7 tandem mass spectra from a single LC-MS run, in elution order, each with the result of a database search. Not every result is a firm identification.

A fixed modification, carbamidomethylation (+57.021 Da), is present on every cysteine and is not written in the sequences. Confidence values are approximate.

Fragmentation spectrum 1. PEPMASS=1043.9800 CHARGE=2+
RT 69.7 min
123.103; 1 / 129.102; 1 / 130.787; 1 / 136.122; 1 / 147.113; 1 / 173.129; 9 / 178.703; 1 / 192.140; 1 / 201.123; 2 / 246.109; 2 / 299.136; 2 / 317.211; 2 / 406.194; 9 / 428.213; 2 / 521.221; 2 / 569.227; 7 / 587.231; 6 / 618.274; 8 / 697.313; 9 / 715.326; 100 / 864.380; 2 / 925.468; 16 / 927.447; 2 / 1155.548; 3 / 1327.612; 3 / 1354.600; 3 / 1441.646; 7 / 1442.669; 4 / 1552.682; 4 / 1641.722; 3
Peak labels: {"147.113": "y1 +K", "406.194": "y4 +SGD", "521.221": "y5 +D", "618.274": "y6 +P", "715.326": "y7 +P", "925.468": "y9 +PL", "1155.548": "y11 +TE", "1441.646": "y14 +DGN", "1641.722": "y16 +AQ[Deamidated]", "201.123": "b2 +SI", "129.102": "y1-H2O", "697.313": "y7-H2O", "1552.682": "y15-H2O", "428.213": "b5-H2O", "173.129": "a2", "246.109": "internal SGT"}
Shortlist: {"SISGTAQ[Deamidated]DGNTEPLPPDSGDK": "uncertain, 60%", "SISGTAQDGN[Deamidated]TEPLPPDSGDK": "outside chance, 20%", "SISGTAQDGNTEPLPPDSGDK with an M+1 precursor": "outside chance, 15%"}
Protein: Transcriptional regulator Kaiso (ZBTB33, Q86T24)
Location: 125-145
Observed mass: 2085.945 Da

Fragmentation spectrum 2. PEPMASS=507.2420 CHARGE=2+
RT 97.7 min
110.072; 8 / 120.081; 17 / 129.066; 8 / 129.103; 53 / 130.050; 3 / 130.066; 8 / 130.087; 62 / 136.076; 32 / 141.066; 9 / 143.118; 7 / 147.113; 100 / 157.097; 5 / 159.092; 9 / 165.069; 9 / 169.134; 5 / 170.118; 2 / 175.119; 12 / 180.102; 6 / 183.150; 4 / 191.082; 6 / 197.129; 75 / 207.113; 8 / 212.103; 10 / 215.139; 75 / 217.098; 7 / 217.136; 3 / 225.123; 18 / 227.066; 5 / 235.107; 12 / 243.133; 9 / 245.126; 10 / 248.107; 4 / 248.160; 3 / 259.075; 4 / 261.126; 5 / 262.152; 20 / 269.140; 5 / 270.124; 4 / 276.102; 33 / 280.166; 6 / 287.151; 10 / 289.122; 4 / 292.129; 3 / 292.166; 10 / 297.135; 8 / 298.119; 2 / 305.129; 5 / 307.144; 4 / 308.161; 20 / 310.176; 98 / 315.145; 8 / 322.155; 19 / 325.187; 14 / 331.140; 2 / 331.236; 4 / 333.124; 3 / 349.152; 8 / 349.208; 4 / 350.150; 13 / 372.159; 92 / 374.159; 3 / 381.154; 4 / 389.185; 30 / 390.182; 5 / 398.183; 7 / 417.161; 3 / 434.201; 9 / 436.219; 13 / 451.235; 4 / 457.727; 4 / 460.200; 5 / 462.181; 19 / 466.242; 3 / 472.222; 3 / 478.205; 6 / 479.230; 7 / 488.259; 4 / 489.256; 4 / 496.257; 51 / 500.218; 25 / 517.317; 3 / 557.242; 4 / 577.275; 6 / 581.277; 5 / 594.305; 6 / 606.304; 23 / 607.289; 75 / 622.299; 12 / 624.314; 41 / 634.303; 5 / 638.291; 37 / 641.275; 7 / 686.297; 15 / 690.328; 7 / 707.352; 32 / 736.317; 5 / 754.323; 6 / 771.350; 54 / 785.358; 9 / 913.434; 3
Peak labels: {"147.113": "y1 +K", "310.176": "y2 +Y", "496.257": "y3 +W", "624.314": "y4 +Q", "771.350": "y5 +M[Oxidation]", "243.133": "b2 +EL", "129.103": "y1-H2O", "130.087": "y1-NH3", "292.166": "y2-H2O", "479.230": "y3-NH3", "606.304": "y4-H2O", "607.289": "y4-NH3", "707.352": "y5-CH4SO", "754.323": "y5-NH3", "225.123": "b2-H2O", "372.159": "b3-H2O", "500.218": "b4-H2O", "686.297": "b5-H2O", "215.139": "a2", "248.107": "internal M[Oxidation]Q-CO", "261.126": "internal LM[Oxidation]", "276.102": "internal M[Oxidation]Q", "287.151": "internal QW-CO", "315.145": "internal QW", "322.155": "internal WY-CO", "350.150": "internal WY", "389.185": "internal LM[Oxidation]Q", "462.181": "internal M[Oxidation]QW", "136.076": "imm. Y", "159.092": "imm. W"}
Shortlist: {"ELM[Oxidation]QWYK": "secure, 99%"}
Protein: Serine/threonine-protein phosphatase 5 (PPP5C, P53041)
Location: 193-199
Observed mass: 1012.469 Da

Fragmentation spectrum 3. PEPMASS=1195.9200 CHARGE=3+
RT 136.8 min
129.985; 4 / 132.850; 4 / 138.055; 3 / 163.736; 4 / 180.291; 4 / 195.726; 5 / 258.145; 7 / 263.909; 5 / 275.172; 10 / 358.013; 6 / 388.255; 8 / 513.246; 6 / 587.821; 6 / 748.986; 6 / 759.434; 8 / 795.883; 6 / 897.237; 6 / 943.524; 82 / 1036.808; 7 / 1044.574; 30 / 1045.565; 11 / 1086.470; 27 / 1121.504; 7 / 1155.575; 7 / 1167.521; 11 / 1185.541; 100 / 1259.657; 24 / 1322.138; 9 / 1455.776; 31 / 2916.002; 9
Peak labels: {"275.172": "y2 +QK", "388.255": "y3 +I", "759.434": "y7", "943.524": "y9 +PS", "1044.574": "y10 +T", "1259.657": "y12 +SQ", "1455.776": "y14 +PV", "1086.470": "b10", "1185.541": "b11 +V", "258.145": "y2-NH3", "1167.521": "b11-H2O"}
Shortlist: {"SHTPNPASYMVPSSASTSVNNPVSQTPSSGQVIQK with an M+1 precursor": "probable, 90%"}
Protein: PAN2-PAN3 deadenylation complex subunit PAN3 (PAN3, Q58A45)
Location: 361-395
Observed mass: 3584.738 Da (M+1 peak)

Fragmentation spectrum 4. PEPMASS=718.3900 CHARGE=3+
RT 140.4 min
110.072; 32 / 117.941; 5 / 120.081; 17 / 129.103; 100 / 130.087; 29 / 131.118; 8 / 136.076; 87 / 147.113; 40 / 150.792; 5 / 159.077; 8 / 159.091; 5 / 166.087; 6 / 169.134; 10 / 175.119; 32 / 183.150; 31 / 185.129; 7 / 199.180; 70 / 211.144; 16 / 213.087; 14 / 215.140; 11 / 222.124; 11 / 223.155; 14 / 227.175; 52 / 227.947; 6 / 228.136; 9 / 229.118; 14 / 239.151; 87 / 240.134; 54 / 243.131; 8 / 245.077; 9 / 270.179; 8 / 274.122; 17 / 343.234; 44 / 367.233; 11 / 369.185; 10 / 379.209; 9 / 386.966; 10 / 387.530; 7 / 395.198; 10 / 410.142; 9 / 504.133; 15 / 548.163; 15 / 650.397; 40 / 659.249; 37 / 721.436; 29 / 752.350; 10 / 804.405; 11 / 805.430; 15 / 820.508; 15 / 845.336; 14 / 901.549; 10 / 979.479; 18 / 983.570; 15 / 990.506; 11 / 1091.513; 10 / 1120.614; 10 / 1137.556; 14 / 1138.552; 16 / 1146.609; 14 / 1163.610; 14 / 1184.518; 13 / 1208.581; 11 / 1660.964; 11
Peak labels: {"147.113": "y1 +K", "343.234": "y3 +PV", "650.397": "y6 +GHL", "721.436": "y7 +A", "820.508": "y8 +V", "983.570": "y9 +Y", "129.103": "y1-H2O", "130.087": "y1-NH3", "239.151": "b2-H2O", "240.134": "b2-NH3", "228.136": "internal VAG", "379.209": "internal AGHL", "110.072": "imm. H", "136.076": "imm. Y"}
Shortlist: {"QKPLPDGAAQYYVAGHLPVK with an M+1 precursor": "probable, 90%"}
Protein: WD and tetratricopeptide repeats protein 1 (WDTC1, Q8N5D0)
Location: 239-258
Observed mass: 2152.148 Da (M+1 peak)

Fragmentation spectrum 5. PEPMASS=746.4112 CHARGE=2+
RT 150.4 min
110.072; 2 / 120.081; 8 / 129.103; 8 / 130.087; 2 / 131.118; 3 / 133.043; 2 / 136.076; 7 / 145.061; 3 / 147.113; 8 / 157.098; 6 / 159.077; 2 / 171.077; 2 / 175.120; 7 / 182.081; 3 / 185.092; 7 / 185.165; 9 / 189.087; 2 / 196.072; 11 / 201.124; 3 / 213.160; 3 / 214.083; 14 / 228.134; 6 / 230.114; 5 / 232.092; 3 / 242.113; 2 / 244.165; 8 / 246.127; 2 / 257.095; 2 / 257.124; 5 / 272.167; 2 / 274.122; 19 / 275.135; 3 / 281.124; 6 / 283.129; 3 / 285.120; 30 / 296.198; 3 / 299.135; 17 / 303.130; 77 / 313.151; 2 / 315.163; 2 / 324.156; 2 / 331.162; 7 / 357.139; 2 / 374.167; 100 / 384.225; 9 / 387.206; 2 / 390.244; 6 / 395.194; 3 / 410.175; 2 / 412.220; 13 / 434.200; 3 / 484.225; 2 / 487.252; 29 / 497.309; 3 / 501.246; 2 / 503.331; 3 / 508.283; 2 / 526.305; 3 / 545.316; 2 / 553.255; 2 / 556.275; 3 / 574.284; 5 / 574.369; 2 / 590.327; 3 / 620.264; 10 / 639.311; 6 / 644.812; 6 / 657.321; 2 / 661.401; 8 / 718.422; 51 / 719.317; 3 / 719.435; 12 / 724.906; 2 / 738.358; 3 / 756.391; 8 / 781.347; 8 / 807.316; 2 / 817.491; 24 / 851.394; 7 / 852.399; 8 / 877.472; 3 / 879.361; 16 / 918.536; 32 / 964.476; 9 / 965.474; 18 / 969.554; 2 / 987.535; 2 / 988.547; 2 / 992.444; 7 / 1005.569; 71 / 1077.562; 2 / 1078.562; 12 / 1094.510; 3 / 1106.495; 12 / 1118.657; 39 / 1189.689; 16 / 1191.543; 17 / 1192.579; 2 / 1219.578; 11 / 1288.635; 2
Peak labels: {"147.113": "y1 +K", "390.244": "y3 +SR", "503.331": "y4 +I", "574.369": "y5 +A", "661.401": "y6 +S", "718.422": "y7 +G", "817.491": "y8 +V", "918.536": "y9 +T", "1005.569": "y10 +S", "1118.657": "y11 +L", "1189.689": "y12 +A", "145.061": "b1 +[Carbamyl]-T", "232.092": "b2 +S", "303.130": "b3 +A", "374.167": "b4 +A", "487.252": "b5 +L", "574.284": "b6 +S", "129.103": "y1-H2O", "130.087": "y1-NH3", "988.547": "y10-NH3", "214.083": "b2-H2O", "285.120": "b3-H2O", "556.275": "b6-H2O", "657.321": "b7-H2O", "756.391": "b8-H2O", "275.135": "a3", "157.098": "internal VG", "159.077": "internal SA", "171.077": "internal ST-H2O", "189.087": "internal ST", "201.124": "internal LS", "230.114": "internal SAA"}
Shortlist: {"[Carbamyl]-TSAALSTVGSAISRK": "secure, 99%"}
Protein: Tumor protein D54 (TPD52L2, O43399)
Location: 140-154
Observed mass: 1490.808 Da

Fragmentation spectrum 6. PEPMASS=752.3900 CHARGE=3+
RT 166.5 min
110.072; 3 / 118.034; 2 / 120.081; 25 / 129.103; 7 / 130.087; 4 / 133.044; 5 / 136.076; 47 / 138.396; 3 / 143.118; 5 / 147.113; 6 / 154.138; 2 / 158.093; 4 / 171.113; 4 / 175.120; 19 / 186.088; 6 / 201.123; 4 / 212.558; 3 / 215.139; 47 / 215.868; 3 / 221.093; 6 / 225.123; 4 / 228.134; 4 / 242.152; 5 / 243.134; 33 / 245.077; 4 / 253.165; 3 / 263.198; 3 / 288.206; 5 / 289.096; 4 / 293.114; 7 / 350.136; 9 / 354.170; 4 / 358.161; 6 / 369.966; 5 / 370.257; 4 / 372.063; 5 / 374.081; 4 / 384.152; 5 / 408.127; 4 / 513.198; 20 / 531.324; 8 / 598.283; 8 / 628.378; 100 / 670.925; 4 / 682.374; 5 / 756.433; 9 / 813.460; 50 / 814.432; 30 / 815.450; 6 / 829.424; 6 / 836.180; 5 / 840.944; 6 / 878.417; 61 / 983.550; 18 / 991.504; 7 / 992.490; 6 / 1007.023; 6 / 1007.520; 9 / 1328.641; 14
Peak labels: {"175.120": "y1 +R", "288.206": "y2 +L", "531.324": "y5 +GSV", "628.378": "y6 +P", "756.433": "y7 +Q", "813.460": "y8 +G", "983.550": "y10 +GL", "243.134": "b2 +LE", "358.161": "b3 +D", "1328.641": "b12", "158.093": "y1-NH3", "225.123": "b2-H2O", "215.139": "a2", "143.118": "internal GL-CO", "171.113": "internal GL", "186.088": "internal QG", "228.134": "internal AGV", "245.077": "internal ED", "289.096": "internal CQ", "133.044": "imm. C(cam)"}
Shortlist: {"LEDAGVRELCQGLGQPGSVLR with an M+1 precursor": "uncertain, 60%", "LEDAGVRELCQ[Deamidated]GLGQPGSVLR": "outside chance, 25%"}
The extra dalton could be deamidation or an isotope peak.
Protein: Ribonuclease inhibitor (RNH1, P13489)
Location: 353-373
Observed mass: 2254.148 Da (M+1 peak)

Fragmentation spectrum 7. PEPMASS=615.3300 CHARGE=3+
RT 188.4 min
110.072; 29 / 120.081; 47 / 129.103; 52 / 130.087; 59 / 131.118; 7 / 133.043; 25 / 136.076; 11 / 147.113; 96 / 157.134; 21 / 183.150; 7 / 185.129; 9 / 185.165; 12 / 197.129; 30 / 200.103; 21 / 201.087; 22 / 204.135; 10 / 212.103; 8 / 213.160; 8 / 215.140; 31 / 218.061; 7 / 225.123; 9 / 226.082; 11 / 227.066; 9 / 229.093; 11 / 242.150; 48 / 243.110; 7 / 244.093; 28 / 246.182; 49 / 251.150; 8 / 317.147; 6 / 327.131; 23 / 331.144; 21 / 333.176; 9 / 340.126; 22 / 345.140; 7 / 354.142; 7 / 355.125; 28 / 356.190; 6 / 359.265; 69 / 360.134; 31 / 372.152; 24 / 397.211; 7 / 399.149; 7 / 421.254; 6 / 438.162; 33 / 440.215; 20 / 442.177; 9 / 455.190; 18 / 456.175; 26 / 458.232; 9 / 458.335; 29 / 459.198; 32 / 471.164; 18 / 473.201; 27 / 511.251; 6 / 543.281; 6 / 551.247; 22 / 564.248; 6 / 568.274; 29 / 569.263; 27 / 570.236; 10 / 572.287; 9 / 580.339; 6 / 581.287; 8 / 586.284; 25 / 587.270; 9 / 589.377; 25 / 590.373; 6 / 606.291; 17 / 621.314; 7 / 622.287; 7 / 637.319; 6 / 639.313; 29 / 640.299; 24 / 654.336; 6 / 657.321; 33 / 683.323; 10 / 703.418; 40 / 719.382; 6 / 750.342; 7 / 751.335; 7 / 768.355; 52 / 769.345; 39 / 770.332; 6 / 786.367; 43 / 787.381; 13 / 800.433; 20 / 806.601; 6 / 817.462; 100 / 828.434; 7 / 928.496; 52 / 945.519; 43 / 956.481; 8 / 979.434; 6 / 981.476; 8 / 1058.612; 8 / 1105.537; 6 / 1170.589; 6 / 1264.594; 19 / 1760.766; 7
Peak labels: {"147.113": "y1 +K", "246.182": "y2 +V", "359.265": "y3 +L", "458.335": "y4 +V", "589.377": "y5 +M", "703.418": "y6 +N", "817.462": "y7 +N", "945.519": "y8 +Q", "1058.612": "y9 +L", "244.093": "b2 +QD", "372.152": "b3 +Q", "473.201": "b4 +T", "586.284": "b5 +L", "657.321": "b6 +A", "786.367": "b7 +E", "129.103": "y1-H2O", "130.087": "y1-NH3", "800.433": "y7-NH3", "928.496": "y8-NH3", "226.082": "b2-H2O", "227.066": "b2-NH3", "354.142": "b3-H2O", "355.125": "b3-NH3", "455.190": "b4-H2O", "456.175": "b4-NH3", "568.274": "b5-H2O", "569.263": "b5-NH3", "639.313": "b6-H2O", "640.299": "b6-NH3", "768.355": "b7-H2O", "769.345": "b7-NH3", "157.134": "internal LA-CO", "185.129": "internal LA", "185.165": "internal VL-CO", "197.129": "internal TL-H2O", "201.087": "internal AE", "213.160": "internal VL", "215.140": "internal TL", "229.093": "internal NN", "242.150": "internal LQ", "243.110": "internal QN", "327.131": "internal DQT-H2O", "345.140": "internal DQT", "360.134": "internal NNM"}
Shortlist: {"QDQTLAELQNNMVLVK": "probable, 90%"}
Protein: Kinesin-like protein KIF20A (KIF20A, O95235)
Location: 785-800
Observed mass: 1842.968 Da

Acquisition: The sample is from Homo sapiens. Experimental condition: strain: HEK293T; material: cells; method: Q Exactive, data-dependent MS/MS. The protein sample was treated with trypsin for digestion. Fragmentation type: HCD.